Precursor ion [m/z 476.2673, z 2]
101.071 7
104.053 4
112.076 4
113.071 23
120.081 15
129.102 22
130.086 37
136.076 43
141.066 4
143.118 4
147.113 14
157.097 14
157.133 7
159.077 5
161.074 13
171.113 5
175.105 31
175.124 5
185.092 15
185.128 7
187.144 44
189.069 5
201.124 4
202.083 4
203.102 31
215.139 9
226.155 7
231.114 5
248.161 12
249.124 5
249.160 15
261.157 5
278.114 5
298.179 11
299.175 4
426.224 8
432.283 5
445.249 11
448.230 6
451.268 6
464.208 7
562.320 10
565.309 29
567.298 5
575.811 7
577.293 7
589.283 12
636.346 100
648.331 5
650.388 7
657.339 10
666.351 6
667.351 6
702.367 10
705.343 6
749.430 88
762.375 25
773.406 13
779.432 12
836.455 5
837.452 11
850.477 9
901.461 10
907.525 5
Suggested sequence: TTIANYLR (almost certain)
Modifications: none
Chemical formula: C42H70N12O13
Mass error: +1.6 ppm
Intensity explained: 43%
Precursor neutral mass: 950.520 Da
Fragment annotation:
101.071 7 ?
104.053 4 ?
112.076 4 ?
113.071 23 ?
120.081 15 ?
129.102 22 ?
130.086 37 ?
136.076 43 imm Y
141.066 4 ?
143.118 4 ?
147.113 14 ?
157.097 14 ?
157.133 7 int(IA-CO)
159.077 5 ?
161.074 13 ?
171.113 5 ?
175.105 31 a2
175.124 5 ?
185.092 15 b2-H2O
185.128 7 int(IA)
187.144 44 ?
189.069 5 ?
201.124 4 ?
202.083 4 ?
203.102 31 b2
215.139 9 ?
226.155 7 ?
231.114 5 ?
248.161 12 ?
249.124 5 ?
249.160 15 ?
261.157 5 ?
278.114 5 int(NY)
298.179 11 b3-H2O
299.175 4 ?
426.224 8 ?
432.283 5 ?
445.249 11 ?
448.230 6 ?
451.268 6 y3
464.208 7 ?
562.320 10 ?
565.309 29 y4
567.298 5 ?
575.811 7 ?
577.293 7 ?
589.283 12 ?
636.346 100 y5
648.331 5 ?
650.388 7 ?
657.339 10 ?
666.351 6 ?
667.351 6 ?
702.367 10 ?
705.343 6 ?
749.430 88 y6
762.375 25 ?
773.406 13 ?
779.432 12 ?
836.455 5 ?
837.452 11 ?
850.477 9 y7
901.461 10 ?
907.525 5 ?
Likely also present: TLNSLQALYGHGR, 3+, precursor 477.26. Ions: b2 at 215.14; y4 at 426.22; y5 at 589.28; y6 at 702.37; y7 at 773.41; y8 at 901.46

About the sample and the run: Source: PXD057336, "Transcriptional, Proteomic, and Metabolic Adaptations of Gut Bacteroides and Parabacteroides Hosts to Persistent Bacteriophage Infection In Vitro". The digesting enzyme was trypsin. The spectra come from Orbitrap Exploris 480, and fragmentation was by HCD.